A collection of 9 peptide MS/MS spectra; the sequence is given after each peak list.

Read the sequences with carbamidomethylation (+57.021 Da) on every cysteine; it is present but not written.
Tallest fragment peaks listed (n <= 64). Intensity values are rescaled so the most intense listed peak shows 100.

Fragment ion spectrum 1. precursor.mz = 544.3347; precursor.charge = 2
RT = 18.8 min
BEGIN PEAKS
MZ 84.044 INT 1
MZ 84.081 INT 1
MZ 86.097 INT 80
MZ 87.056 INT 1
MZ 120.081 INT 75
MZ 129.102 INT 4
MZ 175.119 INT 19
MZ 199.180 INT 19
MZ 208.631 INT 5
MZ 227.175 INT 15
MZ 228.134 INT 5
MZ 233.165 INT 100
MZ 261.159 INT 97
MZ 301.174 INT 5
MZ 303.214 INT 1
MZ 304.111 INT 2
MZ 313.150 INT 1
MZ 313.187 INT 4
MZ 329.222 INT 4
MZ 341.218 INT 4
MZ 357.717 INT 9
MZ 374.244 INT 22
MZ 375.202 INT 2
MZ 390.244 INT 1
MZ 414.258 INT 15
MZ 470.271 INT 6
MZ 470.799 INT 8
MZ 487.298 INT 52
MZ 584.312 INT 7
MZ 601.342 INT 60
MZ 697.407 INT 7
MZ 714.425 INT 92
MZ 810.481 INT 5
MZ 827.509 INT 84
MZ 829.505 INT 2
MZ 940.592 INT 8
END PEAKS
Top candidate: FLILNPSKR
Match probability: 99%
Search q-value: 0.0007
Source protein: Serine/threonine-protein kinase MARK2 (MARK2, Q7KZI7)
Order taken from the database: none
What each peak is:
BEGIN PEAKS
MZ 84.044 INT 1 = unassigned
MZ 84.081 INT 1 = K-NH3 immonium
MZ 86.097 INT 80 = L/I immonium
MZ 87.056 INT 1 = N immonium
MZ 120.081 INT 75 = F immonium
MZ 129.102 INT 4 = unassigned
MZ 175.119 INT 19 = y1
MZ 199.180 INT 19 = int. LI-CO
MZ 208.631 INT 5 = unassigned
MZ 227.175 INT 15 = int. LI
MZ 228.134 INT 5 = int. LN
MZ 233.165 INT 100 = a2
MZ 261.159 INT 97 = b2
MZ 301.174 INT 5 = y5++
MZ 303.214 INT 1 = y2
MZ 304.111 INT 2 = unassigned
MZ 313.150 INT 1 = unassigned
MZ 313.187 INT 4 = int. PSK
MZ 329.222 INT 4 = unassigned
MZ 341.218 INT 4 = int. ILN
MZ 357.717 INT 9 = y6++
MZ 374.244 INT 22 = b3
MZ 375.202 INT 2 = unassigned
MZ 390.244 INT 1 = y3
MZ 414.258 INT 15 = y7++
MZ 470.271 INT 6 = y4-NH3
MZ 470.799 INT 8 = y8++
MZ 487.298 INT 52 = y4
MZ 584.312 INT 7 = y5-NH3
MZ 601.342 INT 60 = y5
MZ 697.407 INT 7 = unassigned
MZ 714.425 INT 92 = y6
MZ 810.481 INT 5 = y7-NH3
MZ 827.509 INT 84 = y7
MZ 829.505 INT 2 = unassigned
MZ 940.592 INT 8 = y8
END PEAKS

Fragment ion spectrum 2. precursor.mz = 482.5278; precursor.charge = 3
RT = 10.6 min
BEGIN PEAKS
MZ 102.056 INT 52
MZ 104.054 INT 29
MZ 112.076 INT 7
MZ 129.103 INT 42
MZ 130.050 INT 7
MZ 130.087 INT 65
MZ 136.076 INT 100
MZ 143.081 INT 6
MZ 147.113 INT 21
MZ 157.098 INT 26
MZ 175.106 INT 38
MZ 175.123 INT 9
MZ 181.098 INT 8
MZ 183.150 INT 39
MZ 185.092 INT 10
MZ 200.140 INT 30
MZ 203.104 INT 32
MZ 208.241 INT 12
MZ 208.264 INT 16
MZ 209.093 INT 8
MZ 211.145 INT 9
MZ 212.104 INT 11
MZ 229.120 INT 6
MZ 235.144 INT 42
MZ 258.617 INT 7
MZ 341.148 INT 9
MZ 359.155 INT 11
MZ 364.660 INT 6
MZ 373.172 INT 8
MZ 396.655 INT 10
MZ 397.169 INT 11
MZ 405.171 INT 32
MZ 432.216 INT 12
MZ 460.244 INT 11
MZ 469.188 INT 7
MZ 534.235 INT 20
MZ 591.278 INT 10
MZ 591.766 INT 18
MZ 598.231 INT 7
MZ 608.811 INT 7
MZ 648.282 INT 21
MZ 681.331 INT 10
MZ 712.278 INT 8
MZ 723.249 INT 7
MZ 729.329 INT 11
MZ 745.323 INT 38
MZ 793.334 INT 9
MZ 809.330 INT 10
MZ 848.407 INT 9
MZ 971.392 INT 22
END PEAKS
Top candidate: TTSSMEPNEM[Oxidation]M[Oxidation]R
Match probability: 90%
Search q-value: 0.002
Source protein: Serine/threonine-protein kinase MARK2 (MARK2, Q7KZI7)
Order taken from the database: S3-E6, M10-R12
What each peak is:
BEGIN PEAKS
MZ 102.056 INT 52 = E immonium
MZ 104.054 INT 29 = M immonium
MZ 112.076 INT 7 = unassigned
MZ 129.103 INT 42 = unassigned
MZ 130.050 INT 7 = unassigned
MZ 130.087 INT 65 = unassigned
MZ 136.076 INT 100 = unassigned
MZ 143.081 INT 6 = unassigned
MZ 147.113 INT 21 = unassigned
MZ 157.098 INT 26 = unassigned
MZ 175.106 INT 38 = a2
MZ 175.123 INT 9 = unassigned
MZ 181.098 INT 8 = unassigned
MZ 183.150 INT 39 = unassigned
MZ 185.092 INT 10 = b2-H2O
MZ 200.140 INT 30 = unassigned
MZ 203.104 INT 32 = b2
MZ 208.241 INT 12 = unassigned
MZ 208.264 INT 16 = unassigned
MZ 209.093 INT 8 = unassigned
MZ 211.145 INT 9 = unassigned
MZ 212.104 INT 11 = unassigned
MZ 229.120 INT 6 = unassigned
MZ 235.144 INT 42 = unassigned
MZ 258.617 INT 7 = unassigned
MZ 341.148 INT 9 = int. EPN
MZ 359.155 INT 11 = b4-H2O
MZ 364.660 INT 6 = unassigned
MZ 373.172 INT 8 = y6-CH4SO++
MZ 396.655 INT 10 = y6-NH3++
MZ 397.169 INT 11 = unassigned
MZ 405.171 INT 32 = y6++
MZ 432.216 INT 12 = unassigned
MZ 460.244 INT 11 = unassigned
MZ 469.188 INT 7 = y3
MZ 534.235 INT 20 = y4-CH4SO
MZ 591.278 INT 10 = unassigned
MZ 591.766 INT 18 = unassigned
MZ 598.231 INT 7 = y4
MZ 608.811 INT 7 = unassigned
MZ 648.282 INT 21 = y5-CH4SO
MZ 681.331 INT 10 = unassigned
MZ 712.278 INT 8 = y5
MZ 723.249 INT 7 = unassigned
MZ 729.329 INT 11 = unassigned
MZ 745.323 INT 38 = unassigned
MZ 793.334 INT 9 = unassigned
MZ 809.330 INT 10 = y6
MZ 848.407 INT 9 = unassigned
MZ 971.392 INT 22 = unassigned
END PEAKS

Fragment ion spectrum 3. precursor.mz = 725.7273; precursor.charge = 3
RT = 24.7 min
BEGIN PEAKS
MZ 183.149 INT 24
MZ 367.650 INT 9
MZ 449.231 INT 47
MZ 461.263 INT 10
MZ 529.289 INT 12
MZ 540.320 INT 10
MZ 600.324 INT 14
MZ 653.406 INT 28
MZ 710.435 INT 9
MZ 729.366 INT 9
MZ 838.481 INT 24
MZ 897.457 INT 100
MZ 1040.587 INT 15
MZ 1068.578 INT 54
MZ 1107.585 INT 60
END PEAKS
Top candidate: RQLAALGQTEPLPAEAPWAR
Match probability: 90%
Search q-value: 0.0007
Source protein: Rho guanine nucleotide exchange factor 2 (ARHGEF2, Q92974)
Order taken from the database: R1-A5, T9-E10, P11-L12, P13-A14, P17-R20
What each peak is:
BEGIN PEAKS
MZ 183.149 INT 24 = unassigned
MZ 367.650 INT 9 = unassigned
MZ 449.231 INT 47 = y8++
MZ 461.263 INT 10 = b9-H2O++
MZ 529.289 INT 12 = y4
MZ 540.320 INT 10 = b5
MZ 600.324 INT 14 = y5
MZ 653.406 INT 28 = b6
MZ 710.435 INT 9 = b7
MZ 729.366 INT 9 = y6
MZ 838.481 INT 24 = b8
MZ 897.457 INT 100 = y8
MZ 1040.587 INT 15 = a10
MZ 1068.578 INT 54 = b10
MZ 1107.585 INT 60 = y10
END PEAKS

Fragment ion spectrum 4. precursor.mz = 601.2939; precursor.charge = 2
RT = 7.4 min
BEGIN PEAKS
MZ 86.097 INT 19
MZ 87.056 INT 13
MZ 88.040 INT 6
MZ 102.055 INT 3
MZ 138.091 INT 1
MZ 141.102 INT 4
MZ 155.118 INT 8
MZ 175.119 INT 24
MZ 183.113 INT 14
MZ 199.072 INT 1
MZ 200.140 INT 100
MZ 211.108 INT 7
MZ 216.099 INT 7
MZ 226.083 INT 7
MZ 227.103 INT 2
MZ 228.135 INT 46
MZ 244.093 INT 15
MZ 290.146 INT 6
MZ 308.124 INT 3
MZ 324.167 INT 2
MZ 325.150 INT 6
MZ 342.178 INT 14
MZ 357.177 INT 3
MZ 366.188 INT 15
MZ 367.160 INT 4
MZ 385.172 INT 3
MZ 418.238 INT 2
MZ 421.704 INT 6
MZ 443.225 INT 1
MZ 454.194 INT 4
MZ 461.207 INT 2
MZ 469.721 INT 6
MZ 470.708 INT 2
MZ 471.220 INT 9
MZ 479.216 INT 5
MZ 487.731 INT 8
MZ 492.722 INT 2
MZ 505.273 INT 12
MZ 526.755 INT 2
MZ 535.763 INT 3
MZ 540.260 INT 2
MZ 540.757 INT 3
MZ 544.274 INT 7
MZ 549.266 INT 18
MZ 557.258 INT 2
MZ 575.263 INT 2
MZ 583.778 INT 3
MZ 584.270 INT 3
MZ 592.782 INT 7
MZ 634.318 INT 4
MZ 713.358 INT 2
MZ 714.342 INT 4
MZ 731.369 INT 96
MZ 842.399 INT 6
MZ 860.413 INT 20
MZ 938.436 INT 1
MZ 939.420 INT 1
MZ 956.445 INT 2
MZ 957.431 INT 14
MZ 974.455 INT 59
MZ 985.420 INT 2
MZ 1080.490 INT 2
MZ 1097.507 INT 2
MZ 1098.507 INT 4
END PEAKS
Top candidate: NLNEPESKDR
Match probability: 99%
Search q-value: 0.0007
Source protein: Serine/threonine-protein kinase MARK2 (MARK2, Q7KZI7)
Order taken from the database: none
What each peak is:
BEGIN PEAKS
MZ 86.097 INT 19 = L/I immonium
MZ 87.056 INT 13 = a1
MZ 88.040 INT 6 = D immonium
MZ 102.055 INT 3 = E immonium
MZ 138.091 INT 1 = unassigned
MZ 141.102 INT 4 = unassigned
MZ 155.118 INT 8 = unassigned
MZ 175.119 INT 24 = y1
MZ 183.113 INT 14 = unassigned
MZ 199.072 INT 1 = unassigned
MZ 200.140 INT 100 = a2
MZ 211.108 INT 7 = b2-NH3
MZ 216.099 INT 7 = int. NE-CO
MZ 226.083 INT 7 = int. NE-H2O
MZ 227.103 INT 2 = int. EP
MZ 228.135 INT 46 = b2
MZ 244.093 INT 15 = int. NE
MZ 290.146 INT 6 = y2
MZ 308.124 INT 3 = unassigned
MZ 324.167 INT 2 = b3-H2O
MZ 325.150 INT 6 = b3-NH3
MZ 342.178 INT 14 = b3
MZ 357.177 INT 3 = int. LNE
MZ 366.188 INT 15 = y6++
MZ 367.160 INT 4 = unassigned
MZ 385.172 INT 3 = unassigned
MZ 418.238 INT 2 = y3
MZ 421.704 INT 6 = y7-H2O++
MZ 443.225 INT 1 = a4
MZ 454.194 INT 4 = b4-NH3
MZ 461.207 INT 2 = unassigned
MZ 469.721 INT 6 = unassigned
MZ 470.708 INT 2 = unassigned
MZ 471.220 INT 9 = b4
MZ 479.216 INT 5 = y8-NH3++
MZ 487.731 INT 8 = y8++
MZ 492.722 INT 2 = unassigned
MZ 505.273 INT 12 = y4
MZ 526.755 INT 2 = unassigned
MZ 535.763 INT 3 = y9-NH3++
MZ 540.260 INT 2 = unassigned
MZ 540.757 INT 3 = unassigned
MZ 544.274 INT 7 = y9++
MZ 549.266 INT 18 = unassigned
MZ 557.258 INT 2 = int. PESKD
MZ 575.263 INT 2 = unassigned
MZ 583.778 INT 3 = unassigned
MZ 584.270 INT 3 = unassigned
MZ 592.782 INT 7 = p-NH3++
MZ 634.318 INT 4 = y5
MZ 713.358 INT 2 = y6-H2O
MZ 714.342 INT 4 = y6-NH3
MZ 731.369 INT 96 = y6
MZ 842.399 INT 6 = y7-H2O
MZ 860.413 INT 20 = y7
MZ 938.436 INT 1 = unassigned
MZ 939.420 INT 1 = unassigned
MZ 956.445 INT 2 = y8-H2O
MZ 957.431 INT 14 = y8-NH3
MZ 974.455 INT 59 = y8
MZ 985.420 INT 2 = unassigned
MZ 1080.490 INT 2 = unassigned
MZ 1097.507 INT 2 = unassigned
MZ 1098.507 INT 4 = unassigned
END PEAKS

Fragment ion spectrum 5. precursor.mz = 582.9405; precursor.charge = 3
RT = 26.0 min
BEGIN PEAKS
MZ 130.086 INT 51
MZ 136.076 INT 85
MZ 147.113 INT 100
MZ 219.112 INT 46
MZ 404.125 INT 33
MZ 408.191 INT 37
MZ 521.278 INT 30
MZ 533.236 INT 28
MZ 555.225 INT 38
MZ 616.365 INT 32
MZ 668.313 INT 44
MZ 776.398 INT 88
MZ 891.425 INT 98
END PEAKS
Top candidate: IPFYM[Oxidation]STDCENLLK
Match probability: 90%
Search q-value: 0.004
Order taken from the database: I1-Y4, S6-T7, E10-L13
What each peak is:
BEGIN PEAKS
MZ 130.086 INT 51 = y1-NH3
MZ 136.076 INT 85 = Y immonium
MZ 147.113 INT 100 = y1
MZ 219.112 INT 46 = unassigned
MZ 404.125 INT 33 = int. CEN
MZ 408.191 INT 37 = int. PFY
MZ 521.278 INT 30 = b4
MZ 533.236 INT 28 = unassigned
MZ 555.225 INT 38 = int. PFYM[Oxidation]
MZ 616.365 INT 32 = y5
MZ 668.313 INT 44 = b5
MZ 776.398 INT 88 = y6
MZ 891.425 INT 98 = y7
END PEAKS

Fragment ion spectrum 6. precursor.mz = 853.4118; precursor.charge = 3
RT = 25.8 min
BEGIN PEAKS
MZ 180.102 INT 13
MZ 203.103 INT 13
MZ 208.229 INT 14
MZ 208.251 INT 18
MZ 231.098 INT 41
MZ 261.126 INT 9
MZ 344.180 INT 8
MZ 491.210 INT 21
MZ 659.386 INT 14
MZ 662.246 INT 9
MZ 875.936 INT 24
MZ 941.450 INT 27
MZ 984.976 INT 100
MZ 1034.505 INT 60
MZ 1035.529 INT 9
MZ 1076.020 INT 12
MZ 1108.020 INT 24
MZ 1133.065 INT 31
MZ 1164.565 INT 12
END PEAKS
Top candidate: TELM[Oxidation]VSMGYTREEIQDSLVGQR
Match probability: 90%
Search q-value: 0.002
Source protein: Serine/threonine-protein kinase MARK2 (MARK2, Q7KZI7)
Order taken from the database: T1-E2, G8-D16, S17-R22
What each peak is:
BEGIN PEAKS
MZ 180.102 INT 13 = unassigned
MZ 203.103 INT 13 = a2
MZ 208.229 INT 14 = unassigned
MZ 208.251 INT 18 = unassigned
MZ 231.098 INT 41 = b2
MZ 261.126 INT 9 = int. LM[Oxidation]
MZ 344.180 INT 8 = b3
MZ 491.210 INT 21 = b4
MZ 659.386 INT 14 = y6
MZ 662.246 INT 9 = unassigned
MZ 875.936 INT 24 = y15++
MZ 941.450 INT 27 = y16++
MZ 984.976 INT 100 = y17++
MZ 1034.505 INT 60 = y18++
MZ 1035.529 INT 9 = unassigned
MZ 1076.020 INT 12 = y19-CH4SO++
MZ 1108.020 INT 24 = y19++
MZ 1133.065 INT 31 = unassigned
MZ 1164.565 INT 12 = y20++
END PEAKS

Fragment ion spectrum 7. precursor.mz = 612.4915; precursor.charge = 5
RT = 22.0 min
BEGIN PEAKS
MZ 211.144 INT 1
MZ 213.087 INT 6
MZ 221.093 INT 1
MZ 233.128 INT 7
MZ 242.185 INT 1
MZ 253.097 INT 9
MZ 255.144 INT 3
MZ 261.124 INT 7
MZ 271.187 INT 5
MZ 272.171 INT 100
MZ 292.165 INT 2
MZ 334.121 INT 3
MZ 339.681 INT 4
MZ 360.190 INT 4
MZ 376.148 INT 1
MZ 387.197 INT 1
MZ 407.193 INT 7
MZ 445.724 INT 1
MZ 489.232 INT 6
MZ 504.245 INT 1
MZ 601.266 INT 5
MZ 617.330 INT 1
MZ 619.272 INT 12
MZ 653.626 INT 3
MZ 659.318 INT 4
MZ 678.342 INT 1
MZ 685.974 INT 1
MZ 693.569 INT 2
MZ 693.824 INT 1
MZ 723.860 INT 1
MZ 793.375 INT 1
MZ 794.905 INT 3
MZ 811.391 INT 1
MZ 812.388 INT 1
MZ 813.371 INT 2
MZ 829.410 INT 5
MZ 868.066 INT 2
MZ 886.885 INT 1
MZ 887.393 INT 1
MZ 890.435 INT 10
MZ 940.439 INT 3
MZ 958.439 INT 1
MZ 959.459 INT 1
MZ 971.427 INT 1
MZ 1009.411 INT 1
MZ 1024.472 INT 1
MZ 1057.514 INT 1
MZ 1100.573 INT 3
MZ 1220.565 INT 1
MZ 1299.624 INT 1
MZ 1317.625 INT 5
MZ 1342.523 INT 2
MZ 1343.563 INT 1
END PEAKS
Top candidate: WM[Oxidation]NVGHEDDELKPYVEPLPDYKDPR
Match probability: 85%
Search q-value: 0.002
Source protein: Serine/threonine-protein kinase MARK2 (MARK2, Q7KZI7)
Order taken from the database: W1-M2, N3-L11, P13-E16, Y21-K22, P24-R25
What each peak is:
BEGIN PEAKS
MZ 211.144 INT 1 = int. PL
MZ 213.087 INT 6 = int. PD
MZ 221.093 INT 1 = unassigned
MZ 233.128 INT 7 = int. PY-CO
MZ 242.185 INT 1 = int. LK
MZ 253.097 INT 9 = unassigned
MZ 255.144 INT 3 = y2-NH3
MZ 261.124 INT 7 = int. PY
MZ 271.187 INT 5 = unassigned
MZ 272.171 INT 100 = y2
MZ 292.165 INT 2 = int. YK
MZ 334.121 INT 3 = b2
MZ 339.681 INT 4 = y5++
MZ 360.190 INT 4 = int. PYV
MZ 376.148 INT 1 = int. PDY
MZ 387.197 INT 1 = y3
MZ 407.193 INT 7 = int. DYK
MZ 445.724 INT 1 = y7++
MZ 489.232 INT 6 = int. PYVE
MZ 504.245 INT 1 = int. PDYK
MZ 601.266 INT 5 = unassigned
MZ 617.330 INT 1 = unassigned
MZ 619.272 INT 12 = int. PDYKD
MZ 653.626 INT 3 = b16+++
MZ 659.318 INT 4 = unassigned
MZ 678.342 INT 1 = unassigned
MZ 685.974 INT 1 = b17+++
MZ 693.569 INT 2 = unassigned
MZ 693.824 INT 1 = unassigned
MZ 723.860 INT 1 = unassigned
MZ 793.375 INT 1 = y6
MZ 794.905 INT 3 = y13++
MZ 811.391 INT 1 = unassigned
MZ 812.388 INT 1 = unassigned
MZ 813.371 INT 2 = unassigned
MZ 829.410 INT 5 = unassigned
MZ 868.066 INT 2 = unassigned
MZ 886.885 INT 1 = unassigned
MZ 887.393 INT 1 = unassigned
MZ 890.435 INT 10 = y7
MZ 940.439 INT 3 = unassigned
MZ 958.439 INT 1 = unassigned
MZ 959.459 INT 1 = unassigned
MZ 971.427 INT 1 = b16-NH3++
MZ 1009.411 INT 1 = unassigned
MZ 1024.472 INT 1 = unassigned
MZ 1057.514 INT 1 = unassigned
MZ 1100.573 INT 3 = y9
MZ 1220.565 INT 1 = unassigned
MZ 1299.624 INT 1 = unassigned
MZ 1317.625 INT 5 = unassigned
MZ 1342.523 INT 2 = b11
MZ 1343.563 INT 1 = unassigned
END PEAKS

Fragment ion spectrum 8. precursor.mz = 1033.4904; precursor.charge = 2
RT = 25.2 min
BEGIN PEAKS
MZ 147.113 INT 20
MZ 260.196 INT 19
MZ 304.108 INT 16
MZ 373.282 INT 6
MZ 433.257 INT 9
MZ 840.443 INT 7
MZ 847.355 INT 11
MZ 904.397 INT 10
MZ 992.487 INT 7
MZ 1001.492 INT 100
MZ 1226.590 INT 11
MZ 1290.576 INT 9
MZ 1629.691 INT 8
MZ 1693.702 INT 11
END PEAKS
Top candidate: YRIPFYM[Oxidation]STDCENLLK
Match probability: 90%
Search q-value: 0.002
Order taken from the database: Y1-I3, P4-Y6, M7-D10, C11-N13
What each peak is:
BEGIN PEAKS
MZ 147.113 INT 20 = y1
MZ 260.196 INT 19 = y2
MZ 304.108 INT 16 = unassigned
MZ 373.282 INT 6 = y3
MZ 433.257 INT 9 = b3
MZ 840.443 INT 7 = b6
MZ 847.355 INT 11 = b13++
MZ 904.397 INT 10 = unassigned
MZ 992.487 INT 7 = unassigned
MZ 1001.492 INT 100 = p-CH4SO++
MZ 1226.590 INT 11 = b10-CH4SO
MZ 1290.576 INT 9 = b10
MZ 1629.691 INT 8 = unassigned
MZ 1693.702 INT 11 = b13
END PEAKS

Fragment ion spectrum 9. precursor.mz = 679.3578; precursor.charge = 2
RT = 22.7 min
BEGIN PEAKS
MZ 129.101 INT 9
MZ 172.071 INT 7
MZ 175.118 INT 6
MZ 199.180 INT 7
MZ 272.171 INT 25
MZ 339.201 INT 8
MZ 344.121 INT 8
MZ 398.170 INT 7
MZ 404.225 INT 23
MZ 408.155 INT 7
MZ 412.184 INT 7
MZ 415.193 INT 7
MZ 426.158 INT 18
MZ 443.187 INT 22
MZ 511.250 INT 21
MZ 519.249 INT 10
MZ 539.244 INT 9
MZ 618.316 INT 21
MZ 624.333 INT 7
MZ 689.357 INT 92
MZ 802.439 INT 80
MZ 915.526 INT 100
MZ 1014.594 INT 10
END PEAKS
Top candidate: GDGNVLIAVDTAGR
Match probability: 99%
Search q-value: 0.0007
Source protein: Cleavage and polyadenylation specificity factor subunit 2 (CPSF2, Q9P2I0)
Order taken from the database: G1-N4, T11-G13
What each peak is:
BEGIN PEAKS
MZ 129.101 INT 9 = unassigned
MZ 172.071 INT 7 = int. GN
MZ 175.118 INT 6 = y1
MZ 199.180 INT 7 = unassigned
MZ 272.171 INT 25 = unassigned
MZ 339.201 INT 8 = unassigned
MZ 344.121 INT 8 = b4
MZ 398.170 INT 7 = unassigned
MZ 404.225 INT 23 = y4
MZ 408.155 INT 7 = unassigned
MZ 412.184 INT 7 = unassigned
MZ 415.193 INT 7 = a5
MZ 426.158 INT 18 = b5-NH3
MZ 443.187 INT 22 = b5
MZ 511.250 INT 21 = unassigned
MZ 519.249 INT 10 = y5
MZ 539.244 INT 9 = b6-NH3
MZ 618.316 INT 21 = y6
MZ 624.333 INT 7 = unassigned
MZ 689.357 INT 92 = y7
MZ 802.439 INT 80 = y8
MZ 915.526 INT 100 = y9
MZ 1014.594 INT 10 = y10
END PEAKS

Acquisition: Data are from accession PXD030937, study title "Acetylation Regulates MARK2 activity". The sample was obtained from Homo sapiens. The study tests whether the acetyltransferase CBP acetylates the tau kinase MARK2 and how this changes MARK2 phosphorylation. Catalytically inactive MARK2 (K82R) was expressed in 293A cells alone or together with wild-type CBP, immunopurified, gel-excised and mapped for acetylation and phosphorylation sites by LC-MS/MS. Conditions of this sample: strain: 293A; material: immunopurified MARK2 gel band from transfected cells; genotype: MARK2-K82R (kinase inactive) overexpression. Proteolytic enzyme: trypsin. Acquisition details: instrument Q Exactive HF, fragmentation HCD.